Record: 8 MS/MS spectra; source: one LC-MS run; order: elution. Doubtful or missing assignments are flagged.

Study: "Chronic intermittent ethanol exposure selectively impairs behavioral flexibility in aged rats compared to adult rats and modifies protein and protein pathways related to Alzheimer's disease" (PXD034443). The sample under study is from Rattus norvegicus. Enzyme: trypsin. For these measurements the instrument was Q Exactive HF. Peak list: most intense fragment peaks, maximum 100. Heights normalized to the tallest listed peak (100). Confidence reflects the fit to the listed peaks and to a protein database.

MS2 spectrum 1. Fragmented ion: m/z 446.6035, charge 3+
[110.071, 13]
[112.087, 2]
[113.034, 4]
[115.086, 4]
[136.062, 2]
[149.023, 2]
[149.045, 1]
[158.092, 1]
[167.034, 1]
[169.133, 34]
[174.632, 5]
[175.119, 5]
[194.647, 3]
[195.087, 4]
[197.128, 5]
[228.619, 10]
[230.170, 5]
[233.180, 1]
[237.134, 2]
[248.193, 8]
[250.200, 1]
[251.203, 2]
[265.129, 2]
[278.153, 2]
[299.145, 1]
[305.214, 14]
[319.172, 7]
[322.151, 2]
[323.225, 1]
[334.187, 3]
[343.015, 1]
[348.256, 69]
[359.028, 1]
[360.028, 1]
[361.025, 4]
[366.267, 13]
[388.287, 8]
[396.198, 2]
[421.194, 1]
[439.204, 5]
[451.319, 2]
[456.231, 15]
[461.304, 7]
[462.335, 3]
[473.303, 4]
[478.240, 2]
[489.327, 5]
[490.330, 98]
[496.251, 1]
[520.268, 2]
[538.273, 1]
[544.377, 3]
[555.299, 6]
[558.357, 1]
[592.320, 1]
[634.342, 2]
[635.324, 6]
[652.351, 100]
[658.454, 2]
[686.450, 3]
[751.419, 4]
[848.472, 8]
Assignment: GK[+304.2071]PVPVHGSR
ID confidence: 0.99
Lower-ranked matches: none
Molecular formula: C53[13C]7H101N17[15N]2O15
Bond coverage: 7 of 9
Peak assignments: 110.071 -> imm H | 112.087 -> imm R-NH3 | 158.092 -> y1-NH3 | 169.133 -> int. PV-CO | 175.119 -> y1 | 195.087 -> int. HG | 197.128 -> int. PV | 228.619 -> y4 2+ | 237.134 -> int. VH | 278.153 -> y5 2+ | 305.214 -> tag ion | 319.172 -> y3 | 334.187 -> int. PVH | 439.204 -> y4-NH3 | 456.231 -> y4 | 462.335 -> a2 | 473.303 -> b2-NH3 | 478.240 -> int. PVHGS | 490.330 -> b2 | 538.273 -> y5-NH3 | 555.299 -> y5 | 634.342 -> y6-H2O | 635.324 -> y6-NH3 | 652.351 -> y6 | 658.454 -> a4 | 686.450 -> b4 | 751.419 -> y7 | 848.472 -> y8

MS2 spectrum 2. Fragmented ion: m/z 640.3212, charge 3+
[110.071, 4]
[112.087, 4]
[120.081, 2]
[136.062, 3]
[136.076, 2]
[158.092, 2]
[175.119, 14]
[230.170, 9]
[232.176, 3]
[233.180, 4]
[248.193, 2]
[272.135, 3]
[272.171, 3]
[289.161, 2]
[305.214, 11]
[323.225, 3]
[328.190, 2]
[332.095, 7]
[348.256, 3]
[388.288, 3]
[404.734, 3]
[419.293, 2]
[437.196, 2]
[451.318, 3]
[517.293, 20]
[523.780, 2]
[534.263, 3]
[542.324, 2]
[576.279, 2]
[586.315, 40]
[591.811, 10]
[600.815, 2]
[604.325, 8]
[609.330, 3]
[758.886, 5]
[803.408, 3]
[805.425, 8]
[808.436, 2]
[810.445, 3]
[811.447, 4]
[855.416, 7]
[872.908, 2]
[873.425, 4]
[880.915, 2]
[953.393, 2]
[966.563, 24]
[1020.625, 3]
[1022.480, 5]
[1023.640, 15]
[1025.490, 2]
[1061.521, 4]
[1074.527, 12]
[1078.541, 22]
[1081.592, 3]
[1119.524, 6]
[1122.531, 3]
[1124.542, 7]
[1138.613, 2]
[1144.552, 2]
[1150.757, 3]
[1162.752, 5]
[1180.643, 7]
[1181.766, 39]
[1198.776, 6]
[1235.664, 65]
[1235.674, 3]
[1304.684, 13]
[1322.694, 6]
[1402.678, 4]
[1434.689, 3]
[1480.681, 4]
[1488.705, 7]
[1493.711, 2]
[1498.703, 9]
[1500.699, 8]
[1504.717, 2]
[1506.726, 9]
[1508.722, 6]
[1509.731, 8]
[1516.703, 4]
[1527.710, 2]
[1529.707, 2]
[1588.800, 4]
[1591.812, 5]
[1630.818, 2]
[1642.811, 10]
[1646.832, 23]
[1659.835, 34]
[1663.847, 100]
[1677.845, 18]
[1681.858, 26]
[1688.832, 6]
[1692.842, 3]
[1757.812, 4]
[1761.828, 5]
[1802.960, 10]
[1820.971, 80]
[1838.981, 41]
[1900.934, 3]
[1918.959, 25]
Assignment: [+304.2071]-PDS[+79.9663]PGDK[+304.2071]GSTNR
ID confidence: 0.99
Lower-ranked matches: none
Molecular formula: C64[13C]14H130N19[15N]4O30P
Bond coverage: 8 of 11
Peak assignments: 112.087 -> imm R-NH3 | 158.092 -> y1-NH3 | 175.119 -> y1 | 272.135 -> y2-NH3 | 289.161 -> y2 | 305.214 -> tag ion | 517.293 -> b2 | 534.263 -> y5 | 586.315 -> b3-H3PO4 | 609.330 -> y9-H2O 2+ | 855.416 -> b6-H3PO4 | 953.393 -> b6 | 966.563 -> y6 | 1081.592 -> y7 | 1138.613 -> y8 | 1235.664 -> y9 | 1304.684 -> y10-H3PO4 | 1918.959 -> prec

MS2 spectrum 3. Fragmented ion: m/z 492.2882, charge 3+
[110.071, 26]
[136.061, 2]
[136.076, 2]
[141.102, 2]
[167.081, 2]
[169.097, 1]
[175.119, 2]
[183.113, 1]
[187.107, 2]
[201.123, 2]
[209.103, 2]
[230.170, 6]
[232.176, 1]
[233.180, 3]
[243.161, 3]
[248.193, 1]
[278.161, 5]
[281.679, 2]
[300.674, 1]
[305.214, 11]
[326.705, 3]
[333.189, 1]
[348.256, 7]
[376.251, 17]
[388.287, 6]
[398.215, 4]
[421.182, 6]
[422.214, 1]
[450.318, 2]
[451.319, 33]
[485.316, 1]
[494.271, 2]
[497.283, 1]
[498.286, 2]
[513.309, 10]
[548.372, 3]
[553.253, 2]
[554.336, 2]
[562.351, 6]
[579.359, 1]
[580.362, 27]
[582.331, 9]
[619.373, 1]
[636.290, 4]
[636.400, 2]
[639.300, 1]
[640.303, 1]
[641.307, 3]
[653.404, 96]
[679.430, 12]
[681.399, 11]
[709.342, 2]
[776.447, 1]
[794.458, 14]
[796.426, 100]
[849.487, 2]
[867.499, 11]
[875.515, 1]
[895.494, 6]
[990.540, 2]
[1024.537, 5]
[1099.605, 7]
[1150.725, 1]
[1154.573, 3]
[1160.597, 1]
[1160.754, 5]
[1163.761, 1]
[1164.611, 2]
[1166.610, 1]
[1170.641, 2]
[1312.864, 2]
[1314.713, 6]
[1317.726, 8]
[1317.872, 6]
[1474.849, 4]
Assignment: [+304.2071]-AHS[-18.0106]VDVEK[+304.2071]
ID confidence: 0.35
Lower-ranked matches: [+304.2071]-AHSVD[-18.0106]VEK[+304.2071] - 0.30
Positional isomers that this scan does not fully resolve.
Peak assignments, assuming the first: 110.071 -> imm H | 141.102 -> int. S[-18.0106]V-CO | 169.097 -> int. S[-18.0106]V | 281.679 -> y2-H2O 2+ | 305.214 -> tag ion | 348.256 -> a1 | 376.251 -> b1 | 421.182 -> int. HS[-18.0106]VD | 451.319 -> y1 | 485.316 -> a2 | 513.309 -> b2 | 554.336 -> a3 | 562.351 -> y2-H2O | 580.362 -> y2 | 582.331 -> b3 | 653.404 -> a4 | 679.430 -> y3 | 681.399 -> b4 | 776.447 -> y4-H2O | 794.458 -> y4 | 796.426 -> b5 | 867.499 -> a6 | 875.515 -> y5-H2O | 895.494 -> b6 | 1024.537 -> b7 | 1099.605 -> y7 | 1474.849 -> prec

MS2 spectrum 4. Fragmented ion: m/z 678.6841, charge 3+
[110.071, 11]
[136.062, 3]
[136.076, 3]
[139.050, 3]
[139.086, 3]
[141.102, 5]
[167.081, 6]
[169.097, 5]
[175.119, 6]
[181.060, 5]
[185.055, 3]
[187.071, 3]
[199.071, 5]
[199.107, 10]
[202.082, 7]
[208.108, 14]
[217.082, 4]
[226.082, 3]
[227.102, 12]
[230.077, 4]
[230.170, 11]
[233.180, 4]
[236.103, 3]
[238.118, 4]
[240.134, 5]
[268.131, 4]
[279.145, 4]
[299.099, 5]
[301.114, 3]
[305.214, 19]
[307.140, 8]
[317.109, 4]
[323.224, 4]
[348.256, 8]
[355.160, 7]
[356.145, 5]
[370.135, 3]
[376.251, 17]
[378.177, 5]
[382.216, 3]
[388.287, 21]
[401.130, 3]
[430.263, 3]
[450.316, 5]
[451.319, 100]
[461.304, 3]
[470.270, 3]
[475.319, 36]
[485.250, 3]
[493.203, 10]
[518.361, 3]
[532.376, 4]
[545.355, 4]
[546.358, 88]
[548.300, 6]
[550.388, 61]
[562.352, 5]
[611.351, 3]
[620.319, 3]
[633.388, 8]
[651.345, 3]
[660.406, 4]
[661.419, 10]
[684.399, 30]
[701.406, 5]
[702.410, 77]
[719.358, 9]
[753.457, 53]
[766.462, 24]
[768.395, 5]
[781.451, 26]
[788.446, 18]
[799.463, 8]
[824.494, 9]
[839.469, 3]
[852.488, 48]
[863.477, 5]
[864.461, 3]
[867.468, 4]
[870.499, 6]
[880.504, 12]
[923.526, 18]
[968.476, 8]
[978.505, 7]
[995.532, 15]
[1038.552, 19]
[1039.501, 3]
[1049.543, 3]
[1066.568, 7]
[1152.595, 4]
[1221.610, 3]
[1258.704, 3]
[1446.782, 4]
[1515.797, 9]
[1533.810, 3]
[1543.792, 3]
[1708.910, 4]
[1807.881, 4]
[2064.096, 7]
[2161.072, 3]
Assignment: [+304.2071]-AVASS[+79.9663]PAAN[+0.9840]NSEVK[+304.2071]
ID confidence: 0.65
Lower-ranked matches: [+304.2071]-AVASS[+79.9663]PAANN[+0.9840]SEVK[+304.2071] - 0.25
Peak assignments, assuming the first: 141.102 -> int. PA-CO | 169.097 -> int. PA | 187.071 -> int. AN[+0.9840] | 199.071 -> int. SE-H2O | 202.082 -> int. NS | 217.082 -> int. SE | 230.077 -> int. N[+0.9840]N | 240.134 -> int. PAA | 299.099 -> int. N[+0.9840]NS-H2O | 301.114 -> int. AN[+0.9840]N | 305.214 -> tag ion | 317.109 -> int. N[+0.9840]NS | 348.256 -> a1 | 355.160 -> int. PAAN[+0.9840] | 376.251 -> b1 | 451.319 -> y1 | 475.319 -> b2 | 518.361 -> a3 | 532.376 -> y2-H2O | 546.358 -> b3 | 550.388 -> y2 | 633.388 -> b4 | 661.419 -> y3-H2O | 702.410 -> b5-H3PO4 | 766.462 -> y4 | 799.463 -> b6-H3PO4 | 863.477 -> y5-NH3 | 870.499 -> b7-H3PO4 | 880.504 -> y5 | 968.476 -> b7 | 978.505 -> y6-NH3 | 995.532 -> y6 | 1049.543 -> y7-NH3 | 1066.568 -> y7

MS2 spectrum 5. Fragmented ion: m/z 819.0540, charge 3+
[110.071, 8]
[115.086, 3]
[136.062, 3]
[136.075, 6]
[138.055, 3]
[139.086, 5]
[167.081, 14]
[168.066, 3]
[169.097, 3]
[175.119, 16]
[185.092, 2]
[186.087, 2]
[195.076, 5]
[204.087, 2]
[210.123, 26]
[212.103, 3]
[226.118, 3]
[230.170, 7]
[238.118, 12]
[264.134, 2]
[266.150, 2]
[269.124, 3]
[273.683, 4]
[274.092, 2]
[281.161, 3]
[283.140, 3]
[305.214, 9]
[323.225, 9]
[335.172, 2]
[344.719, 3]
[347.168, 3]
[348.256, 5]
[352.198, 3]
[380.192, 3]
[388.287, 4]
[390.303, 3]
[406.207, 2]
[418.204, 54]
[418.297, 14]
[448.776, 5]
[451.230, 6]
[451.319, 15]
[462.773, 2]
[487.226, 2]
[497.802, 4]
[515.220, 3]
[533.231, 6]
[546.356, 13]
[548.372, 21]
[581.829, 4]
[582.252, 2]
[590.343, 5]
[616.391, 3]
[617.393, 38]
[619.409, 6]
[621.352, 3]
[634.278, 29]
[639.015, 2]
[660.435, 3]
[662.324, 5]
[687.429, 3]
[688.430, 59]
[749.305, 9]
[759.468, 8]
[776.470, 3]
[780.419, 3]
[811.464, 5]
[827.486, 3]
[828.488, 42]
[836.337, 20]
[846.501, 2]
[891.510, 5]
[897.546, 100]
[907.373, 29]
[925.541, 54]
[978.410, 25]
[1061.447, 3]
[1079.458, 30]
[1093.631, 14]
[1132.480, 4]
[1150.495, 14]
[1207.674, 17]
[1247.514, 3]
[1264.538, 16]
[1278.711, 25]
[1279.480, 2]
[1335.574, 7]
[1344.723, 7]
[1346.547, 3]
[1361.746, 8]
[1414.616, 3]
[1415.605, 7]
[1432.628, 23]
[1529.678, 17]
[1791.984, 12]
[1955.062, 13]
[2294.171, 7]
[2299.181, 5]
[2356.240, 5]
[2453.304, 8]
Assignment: [+304.2071]-IQAAASPPANAT[+79.9663]AASDTN[+0.9840]AGDR
ID confidence: 0.90
Lower-ranked matches: none
Molecular formula: C91[13C]7H161N28[15N]2O41P
Bond coverage: 15 of 21
Peak assignments: 167.081 -> int. SP-H2O | 169.097 -> int. PA | 175.119 -> y1 | 185.092 -> int. SP | 186.087 -> int. AN | 266.150 -> int. PPA | 283.140 -> int. PAN | 305.214 -> tag ion | 347.168 -> y3 | 380.192 -> int. PPAN | 390.303 -> a1 | 418.204 -> y4 | 418.297 -> b1 | 451.230 -> int. PPANA | 515.220 -> y5-H2O | 533.231 -> y5 | 546.356 -> b2 | 617.393 -> b3 | 634.278 -> y6 | 660.435 -> a4 | 688.430 -> b4 | 749.305 -> y7 | 759.468 -> b5 | 828.488 -> b6-H2O | 836.337 -> y8 | 846.501 -> b6 | 907.373 -> y9 | 925.541 -> b7-H2O | 978.410 -> y10 | 1061.447 -> y11-H3PO4 | 1093.631 -> b9-H2O | 1132.480 -> y12-H3PO4 | 1207.674 -> b10-H2O | 1278.711 -> b11-H2O | 1414.616 -> y15-H3PO4

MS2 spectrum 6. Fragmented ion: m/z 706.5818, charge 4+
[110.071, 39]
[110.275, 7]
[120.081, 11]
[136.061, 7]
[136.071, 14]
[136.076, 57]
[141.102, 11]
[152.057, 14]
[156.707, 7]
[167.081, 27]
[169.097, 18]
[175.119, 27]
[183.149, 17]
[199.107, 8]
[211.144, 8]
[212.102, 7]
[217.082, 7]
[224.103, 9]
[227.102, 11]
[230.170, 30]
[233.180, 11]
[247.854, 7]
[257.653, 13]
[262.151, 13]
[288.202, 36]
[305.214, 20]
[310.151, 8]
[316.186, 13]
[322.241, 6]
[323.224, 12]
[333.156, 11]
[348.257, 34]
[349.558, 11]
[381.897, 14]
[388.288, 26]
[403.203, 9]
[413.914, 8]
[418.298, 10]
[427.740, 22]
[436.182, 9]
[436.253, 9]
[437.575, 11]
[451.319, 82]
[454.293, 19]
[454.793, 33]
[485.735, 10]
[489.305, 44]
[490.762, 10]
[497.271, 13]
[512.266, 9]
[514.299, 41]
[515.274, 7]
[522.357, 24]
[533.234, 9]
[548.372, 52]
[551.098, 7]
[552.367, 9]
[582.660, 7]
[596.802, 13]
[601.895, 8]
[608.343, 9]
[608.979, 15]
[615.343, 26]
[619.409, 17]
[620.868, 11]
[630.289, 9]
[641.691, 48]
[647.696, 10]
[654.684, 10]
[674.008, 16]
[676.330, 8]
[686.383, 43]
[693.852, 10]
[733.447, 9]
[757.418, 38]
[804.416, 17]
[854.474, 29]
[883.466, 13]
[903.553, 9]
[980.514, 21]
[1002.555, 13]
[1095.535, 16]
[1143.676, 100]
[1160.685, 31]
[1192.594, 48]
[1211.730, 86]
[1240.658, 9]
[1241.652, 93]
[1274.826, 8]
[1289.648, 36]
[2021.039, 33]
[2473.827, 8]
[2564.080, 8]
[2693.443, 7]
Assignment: [+304.2071]-GNK[+304.2071]S[+79.9663]PS[+79.9663]PPPDGS[+79.9663]PAATPEIR
ID confidence: 0.98
Lower-ranked matches: none
Molecular formula: C100[13C]14H188N27[15N]4O45P3
Bond coverage: 8 of 19
Peak assignments: 175.119 -> y1 | 257.653 -> y4 2+ | 288.202 -> y2 | 305.214 -> tag ion | 427.740 -> y8 2+ | 454.793 -> b3 2+ | 489.305 -> b4-H3PO4 2+ | 490.762 -> y10-H3PO4 2+ | 497.271 -> y4-NH3 | 514.299 -> y4 | 596.802 -> y12-H3PO4 2+ | 615.343 -> y5 | 686.383 -> y6 | 693.852 -> y14-H3PO4 2+ | 757.418 -> y7 | 854.474 -> y8 | 980.514 -> y10-H3PO4 | 1095.535 -> y11-H3PO4 | 1192.594 -> y12-H3PO4 | 1241.652 -> b6-H3PO4 | 1289.648 -> y13-H3PO4

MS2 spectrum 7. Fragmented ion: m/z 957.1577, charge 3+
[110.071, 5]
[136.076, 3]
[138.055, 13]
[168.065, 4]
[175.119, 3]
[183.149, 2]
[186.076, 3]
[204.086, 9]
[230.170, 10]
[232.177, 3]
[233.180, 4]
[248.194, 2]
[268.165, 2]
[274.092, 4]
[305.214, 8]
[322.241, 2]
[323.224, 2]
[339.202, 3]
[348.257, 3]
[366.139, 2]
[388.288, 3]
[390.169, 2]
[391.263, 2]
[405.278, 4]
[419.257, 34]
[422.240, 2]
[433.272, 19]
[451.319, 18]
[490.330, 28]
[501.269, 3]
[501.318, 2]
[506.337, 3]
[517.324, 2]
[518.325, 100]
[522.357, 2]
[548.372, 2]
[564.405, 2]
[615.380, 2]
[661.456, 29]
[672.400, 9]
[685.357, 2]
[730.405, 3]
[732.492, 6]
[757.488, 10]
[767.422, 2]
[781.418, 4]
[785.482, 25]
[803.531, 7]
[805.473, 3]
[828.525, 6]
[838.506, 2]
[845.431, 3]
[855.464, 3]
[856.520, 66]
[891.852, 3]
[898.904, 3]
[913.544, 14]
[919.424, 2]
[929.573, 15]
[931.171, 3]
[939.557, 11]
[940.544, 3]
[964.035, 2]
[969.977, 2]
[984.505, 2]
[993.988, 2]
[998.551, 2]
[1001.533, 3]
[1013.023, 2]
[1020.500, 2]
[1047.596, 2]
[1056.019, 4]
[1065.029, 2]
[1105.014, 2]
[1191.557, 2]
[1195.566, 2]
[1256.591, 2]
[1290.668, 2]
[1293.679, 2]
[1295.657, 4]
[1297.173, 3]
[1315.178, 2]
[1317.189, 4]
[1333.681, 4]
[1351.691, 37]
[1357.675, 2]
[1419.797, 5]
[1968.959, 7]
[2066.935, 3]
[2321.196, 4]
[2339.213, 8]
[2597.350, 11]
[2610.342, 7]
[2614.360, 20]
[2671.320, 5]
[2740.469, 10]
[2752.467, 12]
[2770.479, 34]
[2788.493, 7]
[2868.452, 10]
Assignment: [+304.2071]-QPAEDRPPSS[+79.9663]PIYEDAAPLK[+304.2071]
ID confidence: 0.85
Lower-ranked matches: [+304.2071]-QPAEDRPPS[+79.9663]SPIYEDAAPLK[+304.2071] - 0.15
Positional isomers that this scan does not fully resolve.
Molecular formula: C112[13C]14H200N27[15N]4O42P
Bond coverage: 10 of 19
Peak assignments, assuming the first: 136.076 -> imm Y | 305.214 -> tag ion | 405.278 -> a1 | 433.272 -> b1 | 451.319 -> y1 | 501.269 -> b6 2+ | 564.405 -> y2 | 661.456 -> y3 | 730.405 -> b4 | 732.492 -> y4 | 781.418 -> b12-H3PO4 2+ | 803.531 -> y5 | 845.431 -> b5 | 964.035 -> y15-H3PO4 2+ | 984.505 -> b6-NH3 | 1001.533 -> b6 | 1013.023 -> y15 2+ | 1020.500 -> b16-H3PO4 2+ | 1047.596 -> y7 | 1056.019 -> b17-H3PO4 2+ | 1105.014 -> b17 2+ | 1351.691 -> b10-H3PO4 | 1968.959 -> b15-H3PO4 | 2066.935 -> b15 | 2339.213 -> y19-H3PO4

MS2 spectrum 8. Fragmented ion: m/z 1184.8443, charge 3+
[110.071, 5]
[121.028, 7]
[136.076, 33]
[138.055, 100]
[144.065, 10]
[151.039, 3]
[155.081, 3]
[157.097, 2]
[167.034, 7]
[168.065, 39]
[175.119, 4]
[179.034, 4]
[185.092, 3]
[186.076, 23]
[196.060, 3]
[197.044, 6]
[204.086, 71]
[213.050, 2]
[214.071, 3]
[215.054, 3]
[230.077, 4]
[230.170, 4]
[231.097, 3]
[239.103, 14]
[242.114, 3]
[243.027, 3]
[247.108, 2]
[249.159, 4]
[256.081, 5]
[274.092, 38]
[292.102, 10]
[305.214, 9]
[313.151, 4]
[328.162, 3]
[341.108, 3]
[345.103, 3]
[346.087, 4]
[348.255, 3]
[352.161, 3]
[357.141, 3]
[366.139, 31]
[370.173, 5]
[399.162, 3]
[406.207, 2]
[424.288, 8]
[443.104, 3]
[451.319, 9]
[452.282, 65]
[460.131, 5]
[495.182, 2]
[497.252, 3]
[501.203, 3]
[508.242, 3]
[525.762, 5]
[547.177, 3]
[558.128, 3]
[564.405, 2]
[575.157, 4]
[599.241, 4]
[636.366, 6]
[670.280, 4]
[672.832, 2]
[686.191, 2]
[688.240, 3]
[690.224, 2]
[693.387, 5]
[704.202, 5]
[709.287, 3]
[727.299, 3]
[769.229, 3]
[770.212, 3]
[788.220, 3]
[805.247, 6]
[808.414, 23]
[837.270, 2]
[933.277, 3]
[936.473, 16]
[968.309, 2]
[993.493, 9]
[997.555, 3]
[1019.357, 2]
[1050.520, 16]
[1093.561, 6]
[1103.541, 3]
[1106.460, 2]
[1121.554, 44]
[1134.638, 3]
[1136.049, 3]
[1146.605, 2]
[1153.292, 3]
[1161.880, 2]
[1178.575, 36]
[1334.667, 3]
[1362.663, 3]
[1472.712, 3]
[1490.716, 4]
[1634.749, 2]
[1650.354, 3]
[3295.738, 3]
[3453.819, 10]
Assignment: [+304.2071]-FPSGN[+0.9840]QGGAGPSQGSGGGTGGNVYTEDNDDDLYG
ID confidence: 0.90
Lower-ranked matches: none
Molecular formula: C141[13C]7H215N39[15N]2O61
Bond coverage: 12 of 33
Peak assignments: 136.076 -> imm Y | 239.103 -> y2 | 242.114 -> int. PSG | 305.214 -> tag ion | 313.151 -> int. PSQ | 328.162 -> int. GGNV | 345.103 -> int. DND | 346.087 -> int. DDD | 357.141 -> int. PSGN[+0.9840] | 370.173 -> int. GPSQ | 424.288 -> a1 | 452.282 -> b1 | 460.131 -> int. DNDD | 636.366 -> b3 | 693.387 -> b4 | 808.414 -> b5 | 936.473 -> b6 | 993.493 -> b7 | 1050.520 -> b8 | 1093.561 -> a9 | 1103.541 -> b9-H2O | 1121.554 -> b9 | 1178.575 -> b10 | 1334.667 -> a12 | 1362.663 -> b12 | 1472.712 -> b13-H2O | 1490.716 -> b13